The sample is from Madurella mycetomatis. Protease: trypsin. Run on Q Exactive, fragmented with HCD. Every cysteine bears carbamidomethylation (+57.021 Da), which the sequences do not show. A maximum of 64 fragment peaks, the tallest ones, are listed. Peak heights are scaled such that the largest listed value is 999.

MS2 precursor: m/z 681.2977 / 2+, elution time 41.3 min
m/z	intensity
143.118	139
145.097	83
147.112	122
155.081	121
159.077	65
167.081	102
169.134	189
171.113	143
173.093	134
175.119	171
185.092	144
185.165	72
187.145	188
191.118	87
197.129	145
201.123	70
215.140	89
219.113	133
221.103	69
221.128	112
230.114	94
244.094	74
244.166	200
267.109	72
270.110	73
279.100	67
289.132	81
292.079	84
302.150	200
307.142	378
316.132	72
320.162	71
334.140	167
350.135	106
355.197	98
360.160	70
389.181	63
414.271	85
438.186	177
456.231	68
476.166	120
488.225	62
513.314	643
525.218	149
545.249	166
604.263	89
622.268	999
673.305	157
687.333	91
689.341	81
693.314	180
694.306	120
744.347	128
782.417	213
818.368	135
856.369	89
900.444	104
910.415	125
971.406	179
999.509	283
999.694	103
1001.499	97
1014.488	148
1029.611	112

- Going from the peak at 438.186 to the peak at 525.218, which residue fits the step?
  Here the gap is 87.032, a match for serine (S) with its residue mass of 87.032.

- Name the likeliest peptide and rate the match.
  ATFADYAPSMCK
Assignment confidence: firm, 99%

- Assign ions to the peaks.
  y5	622.268
y2	307.142
b3-H2O	302.150
y6	693.314
y8	971.406
y3	438.186
int. FAD	334.140
y4	525.218
b2	173.093
y1	147.112
b2-H2O	155.081
int. PSMC	476.166
int. ADY	350.135
y7	856.369
y5-H2O	604.263
a2	145.097
y2-H2O	289.132
int. PSM	316.132
b3	320.162

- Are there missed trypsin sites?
  Count: 0.

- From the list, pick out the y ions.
  y1, y2, y3, y4, y5, y6, y7 and y8.

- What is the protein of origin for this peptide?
  Importin subunit beta-3 (MMYC01_207965, A0A175VUR9), residues 291 to 302.